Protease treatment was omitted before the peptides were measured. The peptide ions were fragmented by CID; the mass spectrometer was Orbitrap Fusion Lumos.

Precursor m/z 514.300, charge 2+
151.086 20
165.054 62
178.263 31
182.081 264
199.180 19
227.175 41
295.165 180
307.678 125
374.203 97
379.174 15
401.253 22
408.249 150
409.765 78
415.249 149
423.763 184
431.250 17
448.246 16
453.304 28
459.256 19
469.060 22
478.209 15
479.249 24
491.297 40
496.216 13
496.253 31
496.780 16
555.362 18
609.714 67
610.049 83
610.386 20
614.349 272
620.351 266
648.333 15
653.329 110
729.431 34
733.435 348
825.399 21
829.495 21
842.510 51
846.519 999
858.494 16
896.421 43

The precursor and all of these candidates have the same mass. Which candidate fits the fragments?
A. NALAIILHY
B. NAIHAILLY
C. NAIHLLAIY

Answer: B
The matched b and y ions number 5 for A, 9 for B and 7 for C.

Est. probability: 99%
Peaks accounted for: y1 = 182.081 | internal IL-CO = 199.180 | internal IL = 227.175 | y2 = 295.165 | y3 = 408.249 | b8-NH3++ = 415.249 | b8++ = 423.763 | b6 = 620.351 | y6 = 729.431 | b7 = 733.435 | b8-NH3 = 829.495 | y7 = 842.510 | b8 = 846.519